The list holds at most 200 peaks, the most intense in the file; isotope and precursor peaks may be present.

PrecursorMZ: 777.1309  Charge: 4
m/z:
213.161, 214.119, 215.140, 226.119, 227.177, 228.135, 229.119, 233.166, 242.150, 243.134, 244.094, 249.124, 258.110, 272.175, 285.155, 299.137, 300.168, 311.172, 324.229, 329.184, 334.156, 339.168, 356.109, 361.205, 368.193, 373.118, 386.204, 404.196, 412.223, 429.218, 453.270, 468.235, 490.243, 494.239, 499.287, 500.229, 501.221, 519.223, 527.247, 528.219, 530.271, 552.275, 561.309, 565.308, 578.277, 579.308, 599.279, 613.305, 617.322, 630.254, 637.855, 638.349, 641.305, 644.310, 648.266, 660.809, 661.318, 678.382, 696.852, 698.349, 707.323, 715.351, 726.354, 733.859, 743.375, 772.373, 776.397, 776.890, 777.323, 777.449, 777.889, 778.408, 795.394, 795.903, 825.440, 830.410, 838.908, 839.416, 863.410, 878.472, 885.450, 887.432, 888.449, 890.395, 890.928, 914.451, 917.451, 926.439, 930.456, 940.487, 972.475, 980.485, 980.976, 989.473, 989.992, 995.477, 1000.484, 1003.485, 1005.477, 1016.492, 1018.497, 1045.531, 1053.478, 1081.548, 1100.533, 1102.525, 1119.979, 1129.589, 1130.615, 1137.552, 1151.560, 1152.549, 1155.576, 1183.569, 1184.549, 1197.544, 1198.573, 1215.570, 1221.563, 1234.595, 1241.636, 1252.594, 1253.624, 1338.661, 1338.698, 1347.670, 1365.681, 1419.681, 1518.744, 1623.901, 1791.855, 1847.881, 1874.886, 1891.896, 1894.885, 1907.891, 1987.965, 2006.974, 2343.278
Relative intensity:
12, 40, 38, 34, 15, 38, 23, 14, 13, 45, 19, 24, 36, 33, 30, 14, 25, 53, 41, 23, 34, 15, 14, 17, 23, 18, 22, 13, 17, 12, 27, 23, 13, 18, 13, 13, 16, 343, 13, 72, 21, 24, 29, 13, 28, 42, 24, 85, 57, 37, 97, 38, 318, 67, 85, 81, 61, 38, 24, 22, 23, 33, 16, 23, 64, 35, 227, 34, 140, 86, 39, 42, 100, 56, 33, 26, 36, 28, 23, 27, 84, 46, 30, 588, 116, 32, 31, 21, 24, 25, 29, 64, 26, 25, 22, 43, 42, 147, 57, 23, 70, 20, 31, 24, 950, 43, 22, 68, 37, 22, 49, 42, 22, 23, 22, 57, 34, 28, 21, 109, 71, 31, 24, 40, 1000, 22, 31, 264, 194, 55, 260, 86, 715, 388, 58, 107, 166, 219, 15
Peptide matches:
1. FGGEHIPNSPFHVVASDTIPIIEEPC(+57.02)DK, 0.99
Formula: C139H209N35O44S | Calculated mass: 3104.4913 Da | Error: +1.0 ppm | Share of listed intensity explained: 46% | Backbone bonds with an ion: 14 of 27 | Protein match: Filamin-C isoform X1 (flncb, A0AC58J9J5) | Species: Danio rerio | Order taken from the database: F1-H5, P7-F11, T18-I19, I22-E23, P25-K28
Fragment matches: [(215.140, "int. TI"), (227.177, "int. II"), (243.134, "int. IE"), (244.094, "int. GGE"), (299.137, "int. PNS"), (324.229, "int. IPI"), (373.118, "int. PC(+57.02)D"), (453.270, "int. PIIE"), (500.229, "a5"), (501.221, "y4-H2O"), (519.223, "y4"), (528.219, "b5"), (630.254, "y5-H2O"), (641.305, "b6"), (648.266, "y5"), (660.809, "b12^2+"), (715.351, "y12^2+"), (795.394, "b15^2+"), (795.903, "b15^2+ 13C"), (830.410, "b16-NH3^2+"), (838.908, "b16^2+"), (839.416, "b16^2+ 13C"), (887.432, "b17-H2O^2+"), (890.395, "y7"), (1003.485, "y8"), (1100.533, "y9"), (1183.569, "b11"), (1419.681, "b13"), (1518.744, "b14"), (1791.855, "b17"), (1874.886, "b18-H2O"), (1987.965, "b19-H2O")]

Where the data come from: Sample source (organism): Danio rerio. Conditions of this sample: material: regenerating mandible tissue. Proteolysis: trypsin. Acquisition instrument: Q Exactive HF. Note that fragments of known charge are reported as if singly charged.